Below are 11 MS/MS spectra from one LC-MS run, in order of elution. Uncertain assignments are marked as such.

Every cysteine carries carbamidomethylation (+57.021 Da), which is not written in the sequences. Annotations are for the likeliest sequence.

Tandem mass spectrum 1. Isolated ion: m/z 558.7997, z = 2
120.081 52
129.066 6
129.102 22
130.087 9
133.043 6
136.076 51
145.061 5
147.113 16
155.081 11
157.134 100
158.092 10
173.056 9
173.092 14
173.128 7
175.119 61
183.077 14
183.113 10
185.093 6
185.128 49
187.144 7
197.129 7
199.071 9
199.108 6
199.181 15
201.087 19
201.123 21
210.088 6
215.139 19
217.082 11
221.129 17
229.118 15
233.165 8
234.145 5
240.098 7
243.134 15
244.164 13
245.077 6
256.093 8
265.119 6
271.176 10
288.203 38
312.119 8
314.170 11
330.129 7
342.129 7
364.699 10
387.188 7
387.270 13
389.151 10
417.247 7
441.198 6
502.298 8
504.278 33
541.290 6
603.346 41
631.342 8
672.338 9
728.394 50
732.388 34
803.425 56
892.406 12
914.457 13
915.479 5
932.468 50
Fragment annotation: 157.13 (a2), 158.09 (y1-NH3), 173.09 (EA-CO internal), 175.12 (y1), 183.08 (EA-H2O internal), 185.13 (b2), 199.07 (SE-H2O internal), 201.09 (EA internal), 201.12 (EV-CO internal), 215.14 (LE-CO internal), 217.08 (SE internal), 229.12 (EV internal), 243.13 (LE internal), 271.18 (y2-NH3), 288.20 (y2), 312.12 (EAE-H2O internal), 314.17 (b3), 330.13 (EAE internal), 387.19 (AEVS internal), 417.25 (y3), 504.28 (y4), 603.35 (y5), 732.39 (y6), 803.43 (y7), 914.46 (y8-H2O), 932.47 (y8)
Putative IDs:
1) ALEAEVSELR, probability 99%
Mass error: +2.3 ppm
From protein: Myosin-14 (MYH14, Q7Z406)
Organism: Homo sapiens
Neutral mass: 1115.585 Da

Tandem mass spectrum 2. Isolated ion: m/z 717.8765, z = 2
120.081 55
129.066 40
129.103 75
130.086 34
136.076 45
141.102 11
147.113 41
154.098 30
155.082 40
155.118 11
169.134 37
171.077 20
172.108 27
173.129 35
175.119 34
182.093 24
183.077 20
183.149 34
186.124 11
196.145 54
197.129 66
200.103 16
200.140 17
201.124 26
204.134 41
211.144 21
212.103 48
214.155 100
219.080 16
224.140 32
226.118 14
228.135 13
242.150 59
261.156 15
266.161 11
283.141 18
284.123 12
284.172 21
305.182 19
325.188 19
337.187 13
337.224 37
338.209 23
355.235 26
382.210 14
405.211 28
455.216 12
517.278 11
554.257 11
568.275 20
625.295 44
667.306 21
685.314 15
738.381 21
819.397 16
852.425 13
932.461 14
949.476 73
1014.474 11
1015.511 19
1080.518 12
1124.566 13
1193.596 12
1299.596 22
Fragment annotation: 129.10 (y1-H2O), 130.09 (y1-NH3), 136.08 (imm(Y)), 147.11 (y1), 214.16 (a2), 224.14 (b2-H2O), 242.15 (b2), 261.16 (y2), 325.19 (PNI internal), 337.22 (b3-H2O), 338.21 (b3-NH3), 355.24 (b3), 382.21 (PNIG internal), 405.21 (y4), 568.28 (y5), 625.30 (y6), 738.38 (y7), 852.43 (y8), 949.48 (y9), 1080.52 (y10), 1193.60 (y11)
Putative IDs:
1) QILMPNIGYGSNK, probability 99%
Mass error: +3.3 ppm
From protein: Large ribosomal subunit protein eL32 (RPL32, P62910)
Organism: Homo sapiens
Neutral mass: 1433.738 Da

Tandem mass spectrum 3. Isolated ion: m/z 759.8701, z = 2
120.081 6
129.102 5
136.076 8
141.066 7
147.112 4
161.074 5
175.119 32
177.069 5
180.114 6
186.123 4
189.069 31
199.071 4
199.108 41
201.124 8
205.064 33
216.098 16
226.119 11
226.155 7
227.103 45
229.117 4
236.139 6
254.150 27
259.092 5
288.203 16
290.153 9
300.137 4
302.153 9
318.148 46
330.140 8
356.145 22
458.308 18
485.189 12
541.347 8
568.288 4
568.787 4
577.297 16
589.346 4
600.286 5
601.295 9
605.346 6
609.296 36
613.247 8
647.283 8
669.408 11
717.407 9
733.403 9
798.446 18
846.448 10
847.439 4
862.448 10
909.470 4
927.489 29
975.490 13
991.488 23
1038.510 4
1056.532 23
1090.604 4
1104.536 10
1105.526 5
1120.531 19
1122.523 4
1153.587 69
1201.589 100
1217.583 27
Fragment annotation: 141.07 (b2-CH4SO), 175.12 (y1), 177.07 (a2), 205.06 (b2), 254.15 (b3-CH4SO), 288.20 (y2), 290.15 (a3), 300.14 (b3-H2O), 302.15 (MGL internal), 318.15 (b3), 356.15 (PEE internal), 458.31 (y4), 485.19 (PEEE internal), 589.35 (y5), 601.30 (y10²⁺), 613.25 (PEEEQ internal), 717.41 (y6), 846.45 (y7), 975.49 (y8), 1104.54 (y9), 1201.59 (y10)
Putative IDs:
1) M[+15.9949]GIPEEEQMGLLR, probability 55%
2) MGIPEEEQM[+15.9949]GLLR, probability 40%
Same sequence; the site is what is uncertain.
From protein: Myosin-9 (MYH9, P35579)
Organism: Homo sapiens
Neutral mass: 1517.726 Da

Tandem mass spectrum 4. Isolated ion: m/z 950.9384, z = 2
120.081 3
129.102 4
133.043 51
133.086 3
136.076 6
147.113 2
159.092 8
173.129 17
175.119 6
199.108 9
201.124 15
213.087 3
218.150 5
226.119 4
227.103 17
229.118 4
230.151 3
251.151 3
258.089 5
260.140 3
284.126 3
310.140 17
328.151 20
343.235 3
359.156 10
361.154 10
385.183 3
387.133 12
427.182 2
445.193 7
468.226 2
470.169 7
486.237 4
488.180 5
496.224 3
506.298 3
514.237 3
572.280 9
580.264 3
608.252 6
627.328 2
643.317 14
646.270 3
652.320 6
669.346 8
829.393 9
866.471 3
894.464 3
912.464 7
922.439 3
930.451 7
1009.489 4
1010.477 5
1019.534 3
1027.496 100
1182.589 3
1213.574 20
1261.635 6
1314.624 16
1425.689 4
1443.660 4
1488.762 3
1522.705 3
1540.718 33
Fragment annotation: 133.04 (imm(C(cam))), 159.09 (imm(W)), 173.13 (a2), 199.11 (PT internal), 201.12 (b2), 226.12 (PQ internal), 227.10 (PE internal), 258.09 (CP internal), 310.14 (PET-H2O internal), 328.15 (PET internal), 359.16 (y3), 361.15 (b3), 387.13 (CPE internal), 486.24 (TWPT internal), 488.18 (CPET internal), 572.28 (y5), 643.32 (y6), 669.35 (PTWAGR internal), 829.39 (y7), 930.45 (y8), 1009.49 (y9-H2O), 1010.48 (y9-NH3), 1027.50 (y9), 1213.57 (y10), 1314.62 (y11), 1443.66 (y12), 1522.71 (y13-H2O), 1540.72 (y13)
Putative IDs:
1) SLCPETWPTWAGRPQD, probability 99%
Mass error: +2.6 ppm
From protein: Unconventional myosin-Ic (MYO1C, O00159)
Organism: Homo sapiens
Neutral mass: 1899.862 Da

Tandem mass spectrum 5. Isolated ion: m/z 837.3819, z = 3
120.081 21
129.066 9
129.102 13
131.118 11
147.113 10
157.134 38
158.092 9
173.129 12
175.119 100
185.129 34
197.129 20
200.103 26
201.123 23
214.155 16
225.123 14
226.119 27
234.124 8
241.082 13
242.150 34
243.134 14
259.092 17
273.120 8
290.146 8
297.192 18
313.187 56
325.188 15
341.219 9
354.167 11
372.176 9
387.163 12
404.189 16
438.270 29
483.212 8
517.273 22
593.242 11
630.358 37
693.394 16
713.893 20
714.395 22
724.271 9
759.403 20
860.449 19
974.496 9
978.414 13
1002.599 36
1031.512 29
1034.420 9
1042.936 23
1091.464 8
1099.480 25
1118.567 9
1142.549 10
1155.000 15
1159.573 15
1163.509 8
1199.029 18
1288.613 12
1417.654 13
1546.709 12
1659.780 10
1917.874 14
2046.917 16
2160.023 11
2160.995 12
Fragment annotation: 157.13 (a2), 158.09 (y1-NH3), 175.12 (y1), 185.13 (b2), 200.10 (AQ internal), 214.16 (QL-CO internal), 225.12 (EL-H2O internal), 241.08 (EE-H2O internal), 242.15 (QL internal), 243.13 (EL internal), 259.09 (EE internal), 273.12 (y2-NH3), 290.15 (y2), 313.19 (b3), 341.22 (LIN internal), 354.17 (EEL-H2O internal), 372.18 (EEL internal), 387.16 (y3-NH3), 404.19 (y3), 517.27 (y4), 630.36 (y5), 759.40 (y6), 860.45 (y7), 974.50 (y8), 1031.51 (y9), 1034.42 (y17-NH3²⁺), 1042.94 (y17²⁺), 1099.48 (y18²⁺), 1142.55 (y10-NH3), 1155.00 (y19-NH3²⁺), 1159.57 (y10), 1163.51 (y19²⁺), 1199.03 (y20²⁺), 1288.61 (y11), 1417.65 (y12), 1546.71 (y13), 1659.78 (y14), 1917.87 (y16)
Putative IDs:
1) IAQLEEELEEEQGNTELINDR, carrying a calcium ion in place of two protons (+37.947 Da) at an undetermined site, probability 90%
From protein: Myosin-9 (MYH9, P35579)
Organism: Homo sapiens
Neutral mass: 2509.124 Da

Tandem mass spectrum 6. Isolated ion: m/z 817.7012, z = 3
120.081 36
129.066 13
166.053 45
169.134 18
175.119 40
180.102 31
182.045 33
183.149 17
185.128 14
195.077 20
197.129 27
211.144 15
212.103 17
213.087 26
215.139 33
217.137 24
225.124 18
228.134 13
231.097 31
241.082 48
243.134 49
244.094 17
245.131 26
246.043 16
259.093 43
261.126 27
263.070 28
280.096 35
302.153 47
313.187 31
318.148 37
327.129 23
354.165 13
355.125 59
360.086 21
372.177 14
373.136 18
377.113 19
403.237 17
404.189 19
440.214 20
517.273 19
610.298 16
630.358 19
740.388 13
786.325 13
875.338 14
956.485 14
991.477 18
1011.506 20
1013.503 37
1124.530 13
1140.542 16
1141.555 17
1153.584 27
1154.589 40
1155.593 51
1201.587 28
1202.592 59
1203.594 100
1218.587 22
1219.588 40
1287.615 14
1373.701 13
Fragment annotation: 166.05 (y1), 231.10 (a2), 241.08 (b2-H2O), 259.09 (b2), 263.07 (y2-NH3), 280.10 (y2), 355.13 (b3-H2O), 373.14 (b3), 377.11 (y3-NH3), 786.33 (b13-H2O²⁺)
Putative IDs:
1) EENLSMHQM[+31.9898]LDQTLLELNNM[+15.9949], probability 30%
2) EENLSM[+31.9898]HQMLDQTLLELNNM[+15.9949], probability 5%
Same sequence; the site is what is uncertain.
Neutral mass: 2450.082 Da

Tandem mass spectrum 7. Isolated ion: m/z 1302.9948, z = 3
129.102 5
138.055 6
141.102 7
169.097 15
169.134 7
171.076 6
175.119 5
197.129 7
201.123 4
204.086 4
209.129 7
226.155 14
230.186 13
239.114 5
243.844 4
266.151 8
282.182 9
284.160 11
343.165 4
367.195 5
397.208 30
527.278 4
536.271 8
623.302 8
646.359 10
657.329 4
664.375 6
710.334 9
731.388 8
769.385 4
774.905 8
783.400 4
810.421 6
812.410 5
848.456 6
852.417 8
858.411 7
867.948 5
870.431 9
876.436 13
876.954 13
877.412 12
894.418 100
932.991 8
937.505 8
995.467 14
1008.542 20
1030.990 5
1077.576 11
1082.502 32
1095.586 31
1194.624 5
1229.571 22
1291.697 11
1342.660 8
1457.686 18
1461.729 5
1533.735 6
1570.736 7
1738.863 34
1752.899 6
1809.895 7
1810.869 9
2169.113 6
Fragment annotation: 129.10 (y1-H2O), 141.10 (AP-CO internal), 169.10 (AP internal), 169.13 (PV-CO internal), 197.13 (PV internal), 201.12 (SL internal), 209.13 (b2-NH3), 226.16 (b2), 239.11 (HT internal), 266.15 (SPV-H2O internal), 282.18 (PAI internal), 284.16 (SPV internal), 397.21 (PAID internal), 536.27 (y5), 623.30 (y6), 646.36 (b13²⁺), 664.38 (b6), 710.33 (y7), 731.39 (b15-H2O²⁺), 774.91 (b16-H2O²⁺), 810.42 (b17-H2O²⁺), 812.41 (y16-H2O²⁺), 848.46 (b8-H2O), 867.95 (b19-NH3²⁺), 876.44 (b19²⁺), 894.42 (y9), 932.99 (b20²⁺), 937.51 (b9), 995.47 (y10), 1008.54 (b10), 1077.58 (b11-H2O), 1082.50 (y11), 1095.59 (b11), 1229.57 (y12), 1291.70 (b13), 1342.66 (y13), 1457.69 (y14), 1570.74 (y15), 1738.86 (y17), 1809.90 (y18)
Putative IDs:
1) KPHTSLTTAASPVSTSAGGIMTAPAIDIFSTPSSSNSTSK picked at isotope +1, probability 99%
From protein: Phosphatidylinositol-binding clathrin assembly protein (PICALM, Q13492)
Organism: Homo sapiens
Neutral mass: 3905.963 Da (M+1 peak)

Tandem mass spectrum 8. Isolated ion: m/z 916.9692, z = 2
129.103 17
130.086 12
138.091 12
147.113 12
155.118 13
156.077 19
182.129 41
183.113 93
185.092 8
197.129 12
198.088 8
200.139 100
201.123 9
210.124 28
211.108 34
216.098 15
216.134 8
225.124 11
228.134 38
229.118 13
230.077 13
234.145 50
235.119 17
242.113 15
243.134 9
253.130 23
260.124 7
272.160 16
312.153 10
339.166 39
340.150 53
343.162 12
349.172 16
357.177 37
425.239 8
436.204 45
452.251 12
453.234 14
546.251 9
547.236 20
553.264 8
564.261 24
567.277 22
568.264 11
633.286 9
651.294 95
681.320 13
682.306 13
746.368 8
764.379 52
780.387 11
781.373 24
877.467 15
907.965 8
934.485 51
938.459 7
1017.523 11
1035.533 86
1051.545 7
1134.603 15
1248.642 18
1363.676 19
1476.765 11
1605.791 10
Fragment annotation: 129.10 (y1-H2O), 130.09 (y1-NH3), 147.11 (y1), 183.11 (VT-H2O internal), 198.09 (SQ-H2O internal), 200.14 (a2), 201.12 (VT internal), 210.12 (b2-H2O), 211.11 (b2-NH3), 216.10 (SQ internal), 216.13 (y2-H2O), 225.12 (EL-H2O internal), 228.13 (b2), 229.12 (VE internal), 230.08 (DN internal), 234.15 (y2), 243.13 (EL internal), 272.16 (TGL internal), 339.17 (b3-H2O), 340.15 (b3-NH3), 343.16 (LDN internal), 349.17 (y3), 357.18 (b3), 436.20 (y4), 452.25 (b4-H2O), 453.23 (b4-NH3), 546.25 (y5-H2O), 547.24 (y5-NH3), 564.26 (y5), 567.28 (b5-H2O), 568.26 (b5-NH3), 633.29 (y6-H2O), 651.29 (y6), 681.32 (b6-H2O), 682.31 (b6-NH3), 746.37 (y7-H2O), 764.38 (y7), 780.39 (b7-H2O), 781.37 (b7-NH3), 877.47 (y8), 907.97 (p-H2O²⁺), 934.49 (y9), 938.46 (b9-H2O), 1017.52 (y10-H2O), 1035.53 (y10), 1051.55 (b10-H2O), 1134.60 (y11), 1248.64 (y12), 1363.68 (y13), 1476.77 (y14), 1605.79 (y15)
Putative IDs:
1) QVELDNVTGLLSQSDSK, probability 99%
Mass error: +4.1 ppm
From protein: Myosin-9 (MYH9, P35579)
Organism: Homo sapiens
Neutral mass: 1831.924 Da

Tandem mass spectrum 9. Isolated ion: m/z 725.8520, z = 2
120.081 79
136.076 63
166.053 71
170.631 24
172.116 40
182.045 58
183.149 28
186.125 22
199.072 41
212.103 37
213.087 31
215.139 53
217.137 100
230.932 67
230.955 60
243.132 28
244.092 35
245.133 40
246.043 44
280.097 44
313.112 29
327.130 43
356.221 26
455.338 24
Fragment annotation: 166.05 (y1), 217.14 (a2), 245.13 (b2), 280.10 (y2), 356.22 (LLE internal)
Putative IDs:
1) MLDQTLLELNNM[+15.9949], probability 50%
Neutral mass: 1449.689 Da

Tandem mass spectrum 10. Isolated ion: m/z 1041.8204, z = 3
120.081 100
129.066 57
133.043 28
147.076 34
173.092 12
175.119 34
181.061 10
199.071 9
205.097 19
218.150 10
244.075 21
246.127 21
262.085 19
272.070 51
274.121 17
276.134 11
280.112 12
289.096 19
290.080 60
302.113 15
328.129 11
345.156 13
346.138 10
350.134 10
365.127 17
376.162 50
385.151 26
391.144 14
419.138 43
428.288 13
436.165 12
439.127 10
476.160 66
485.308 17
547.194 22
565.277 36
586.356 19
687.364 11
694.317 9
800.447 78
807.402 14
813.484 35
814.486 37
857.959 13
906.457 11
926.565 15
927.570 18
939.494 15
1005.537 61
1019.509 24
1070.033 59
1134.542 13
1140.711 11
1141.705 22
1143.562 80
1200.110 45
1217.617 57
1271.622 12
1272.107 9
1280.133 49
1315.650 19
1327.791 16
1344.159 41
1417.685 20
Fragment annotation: 120.08 (imm(F)), 129.07 (GA internal), 133.04 (imm(C(cam))), 173.09 (TA internal), 175.12 (y1), 205.10 (FG internal), 246.13 (CL-CO internal), 262.09 (a2), 272.07 (b2-H2O), 274.12 (CL internal), 276.13 (FGA internal), 289.10 (GAC internal), 290.08 (b2), 365.13 (CFG internal), 376.16 (y2-NH3), 419.14 (b3-H2O), 436.17 (CFGA internal), 439.13 (CYD internal), 476.16 (b4-H2O), 547.19 (b5-H2O), 565.28 (y4), 687.36 (y11²⁺), 694.32 (y5), 800.45 (y13²⁺), 807.40 (y6), 857.96 (y14²⁺), 939.49 (y15²⁺), 1005.54 (y8), 1019.51 (y16²⁺), 1070.03 (y17²⁺), 1143.56 (y18²⁺), 1200.11 (y19²⁺), 1217.62 (y10), 1271.62 (y20-NH3²⁺), 1280.13 (y20²⁺), 1315.65 (y21²⁺), 1344.16 (y22²⁺), 1417.69 (y23²⁺)
Putative IDs:
1) ECFGACLFTCYDLLRPDVVLETAW[+31.9898]R, probability 90%
Mass error: +3.0 ppm
From protein: Clathrin heavy chain 1 (CLTC, Q00610)
Organism: Homo sapiens
Neutral mass: 3122.439 Da

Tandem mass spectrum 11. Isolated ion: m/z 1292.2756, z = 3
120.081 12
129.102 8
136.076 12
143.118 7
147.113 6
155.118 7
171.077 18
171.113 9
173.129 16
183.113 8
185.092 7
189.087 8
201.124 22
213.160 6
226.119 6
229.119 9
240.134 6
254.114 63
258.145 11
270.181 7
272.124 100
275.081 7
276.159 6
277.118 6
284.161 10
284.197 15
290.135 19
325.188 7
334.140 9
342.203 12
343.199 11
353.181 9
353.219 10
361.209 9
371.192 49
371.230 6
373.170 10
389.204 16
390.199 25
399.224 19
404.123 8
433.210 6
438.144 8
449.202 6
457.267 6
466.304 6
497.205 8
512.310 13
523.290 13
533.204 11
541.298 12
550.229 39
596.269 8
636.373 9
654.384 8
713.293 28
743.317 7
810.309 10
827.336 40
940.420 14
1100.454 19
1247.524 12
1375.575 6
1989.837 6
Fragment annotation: 120.08 (imm(F)), 129.10 (y1-H2O), 136.08 (imm(Y)), 143.12 (LG-CO internal), 147.11 (y1), 171.08 (b2-H2O), 171.11 (LG internal), 173.13 (TV-CO internal), 183.11 (TV-H2O internal), 189.09 (b2), 201.12 (TV internal), 213.16 (VL internal), 229.12 (LD internal), 258.15 (y2-H2O), 270.18 (VLG internal), 272.12 (b3-H2O), 275.08 (CN internal), 276.16 (y2), 277.12 (FE internal), 284.20 (LGL internal), 290.14 (b3), 334.14 (GFE internal), 342.20 (LLD internal), 361.21 (a4), 371.19 (b4-H2O), 371.23 (TVLG internal), 373.17 (y3-NH3), 389.20 (b4), 390.20 (y3), 399.22 (GLLD internal), 404.12 (CNE internal), 433.21 (GFEV internal), 438.14 (NYC internal), 449.20 (DIYG internal), 497.21 (YGFE internal), 533.20 (y4-NH3), 541.30 (b6-H2O), 550.23 (y4), 654.38 (b7-H2O), 713.29 (y5), 810.31 (y6-NH3), 827.34 (y6), 940.42 (y7), 1100.45 (y8), 1247.52 (y9), 1375.58 (y10), 1989.84 (y15)
Putative IDs:
1) STTVLGLLDIYGFEVFQHNSFEQFCINYCNEK picked at isotope +2, probability 85%
From protein: Unconventional myosin-Ic (MYO1C, O00159)
Organism: Homo sapiens
Neutral mass: 3873.805 Da (M+2 peak)

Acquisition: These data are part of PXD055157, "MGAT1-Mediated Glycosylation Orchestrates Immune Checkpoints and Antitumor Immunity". Organism of origin: Homo sapiens. The sample: strain: MDA-MB-468; material: cell lysate; extract: anti-Flag immunopurification, on-bead digest. The proteins had been digested by trypsin. Fragmentation: HCD; instrument: Q Exactive Plus.